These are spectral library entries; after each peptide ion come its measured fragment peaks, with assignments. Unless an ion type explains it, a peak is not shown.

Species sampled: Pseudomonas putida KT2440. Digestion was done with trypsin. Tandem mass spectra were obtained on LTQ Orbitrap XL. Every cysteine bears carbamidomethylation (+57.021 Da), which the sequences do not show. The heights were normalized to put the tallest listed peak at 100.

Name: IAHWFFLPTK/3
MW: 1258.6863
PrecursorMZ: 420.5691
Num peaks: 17
110.071 36 Imm-H
120.081 97 Imm-F
129.102 74 y1-H2O
130.085 8 y1-NH3
147.113 41 y1
159.091 30 Imm-W
173.109 14 y3²⁺
183.149 22 int LP-CO
209.103 38 int AH
211.143 9 int LP
248.159 28 y2
322.185 15 b3
345.213 100 y3
458.294 4 y4
655.333 14 b5
802.399 9 b6
938.513 4 y7
Estimated confidence: 99%